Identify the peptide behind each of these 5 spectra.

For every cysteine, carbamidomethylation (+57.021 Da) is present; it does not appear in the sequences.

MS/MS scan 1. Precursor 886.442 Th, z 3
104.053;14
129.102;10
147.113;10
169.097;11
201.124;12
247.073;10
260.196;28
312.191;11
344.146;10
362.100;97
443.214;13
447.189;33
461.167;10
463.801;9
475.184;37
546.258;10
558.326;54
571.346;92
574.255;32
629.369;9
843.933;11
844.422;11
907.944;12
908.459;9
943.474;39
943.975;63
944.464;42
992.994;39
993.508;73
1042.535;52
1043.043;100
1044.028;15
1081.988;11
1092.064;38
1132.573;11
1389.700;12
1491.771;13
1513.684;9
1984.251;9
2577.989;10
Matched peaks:
ion	m/z
immonium M	104.053
y1-H2O	129.102
y1	147.113
b2	247.073
y2	260.196
int(DDI)	344.146
b3	362.100
int(DDIV)	443.214
a4	447.189
b4	475.184
a5	546.258
y5	571.346
b5	574.255
y16^2	843.933
y17^2	907.944
y18^2	943.474
y18^2 iso1	943.975
y19^2	992.994
y20^2	1042.535
y20^2 iso1	1043.043
y21^2	1092.064
Proposed peptide: MDDIVVVAQGSQASRNVSNDPDVIK, fairly high, 90%

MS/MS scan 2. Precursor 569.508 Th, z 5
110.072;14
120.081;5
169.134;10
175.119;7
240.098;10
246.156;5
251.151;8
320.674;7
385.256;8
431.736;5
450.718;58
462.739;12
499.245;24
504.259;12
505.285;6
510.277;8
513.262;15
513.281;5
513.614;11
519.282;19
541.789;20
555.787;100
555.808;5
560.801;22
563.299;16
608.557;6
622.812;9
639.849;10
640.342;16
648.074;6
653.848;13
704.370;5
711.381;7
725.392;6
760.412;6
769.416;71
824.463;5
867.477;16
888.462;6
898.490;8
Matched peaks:
ion	m/z
immonium H	110.072
y1	175.119
y2	246.156
int(HL)	251.151
y6^2	320.674
b8^2	450.718
b9^2	499.245
y14^3	513.281
b10^2	555.787
y6	640.342
b12^2	653.848
y7	711.381
y14-H2O^2	760.412
y14^2	769.416
y8	824.463
y16^2	867.477
Proposed peptide: RRETGGNEPLPVPTLQHHLAPPAEAR, fairly high, 90%

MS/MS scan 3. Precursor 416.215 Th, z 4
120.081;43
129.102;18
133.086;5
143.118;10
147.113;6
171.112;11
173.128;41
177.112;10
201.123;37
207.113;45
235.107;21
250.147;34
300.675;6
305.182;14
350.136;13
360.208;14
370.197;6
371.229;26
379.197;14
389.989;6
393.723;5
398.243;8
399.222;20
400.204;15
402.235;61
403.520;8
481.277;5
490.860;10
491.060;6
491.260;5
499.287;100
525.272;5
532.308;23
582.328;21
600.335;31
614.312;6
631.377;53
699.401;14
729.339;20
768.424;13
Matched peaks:
ion	m/z
immonium F	120.081
y1-H2O	129.102
y1	147.113
y2-NH3	201.123
int(SF-CO)	207.113
int(SF)	235.107
b5^2	250.147
b6^2	300.675
y3	305.182
int(SFD)	350.136
b8^2	393.723
y4	402.235
b5-H2O	481.277
b5	499.287
b6-H2O	582.328
b6	600.335
y6	614.312
b7	699.401
y7	729.339
b8-H2O	768.424
Proposed peptide: LKGEATVSFDDPPSAK, high, 99%

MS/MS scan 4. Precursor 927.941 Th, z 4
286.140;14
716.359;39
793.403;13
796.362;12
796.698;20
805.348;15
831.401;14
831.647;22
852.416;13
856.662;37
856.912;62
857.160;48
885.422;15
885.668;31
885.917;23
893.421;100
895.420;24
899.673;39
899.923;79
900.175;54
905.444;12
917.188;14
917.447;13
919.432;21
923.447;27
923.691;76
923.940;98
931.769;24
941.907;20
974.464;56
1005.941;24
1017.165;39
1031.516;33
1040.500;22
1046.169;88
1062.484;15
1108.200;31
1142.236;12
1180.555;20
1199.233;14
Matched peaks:
ion	m/z
b3	286.140
b14^2	793.403
y13^2	805.348
y28^4	856.662
y28^4 iso1	856.912
y28^4 iso2	857.160
y29^4	885.422
y29^4 iso1	885.668
y29^4 iso2	885.917
y22^3	893.421
y30^4	899.673
y30^4 iso1	899.923
y30^4 iso2	900.175
precursor-H2O^4	923.447
precursor-NH3^4	923.691
precursor-NH3^4 iso1	923.940
y23^3	931.769
y15^2	941.907
y24^3	974.464
y16^2	1005.941
y25^3	1017.165
b9	1031.516
y26^3	1046.169
y17^2	1062.484
y27^3	1108.200
y30^3	1199.233
Proposed peptide: IGDTWSKKDNRGNLLQCICTGNGRGEWKCER, fairly high, 90%

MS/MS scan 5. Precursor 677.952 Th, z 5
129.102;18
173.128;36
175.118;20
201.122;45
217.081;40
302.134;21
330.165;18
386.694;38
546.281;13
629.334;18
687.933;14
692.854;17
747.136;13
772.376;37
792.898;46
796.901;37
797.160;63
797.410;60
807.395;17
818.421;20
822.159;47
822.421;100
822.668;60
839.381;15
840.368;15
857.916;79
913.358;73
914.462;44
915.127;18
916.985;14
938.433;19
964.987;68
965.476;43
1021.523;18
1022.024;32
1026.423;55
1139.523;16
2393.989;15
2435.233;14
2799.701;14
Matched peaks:
ion	m/z
a2	173.128
y1	175.118
b2	201.122
int(TAE)	302.134
y6^2	386.694
y4	546.281
b18^3	629.334
y11^2	692.854
y6	772.376
y13^2	807.395
y14^2	857.916
y15^2	914.462
y16^2	964.987
y17^2	1021.523
y17^2 iso1	1022.024
Proposed peptide: VTAEDKGTGNKNKITITNDQNRLTPEEIER isolated at M+1, fairly high, 85%

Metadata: Organism(s): Homo sapiens. The peptides come from proteins digested with trypsin. Precursor fragmentation: HCD.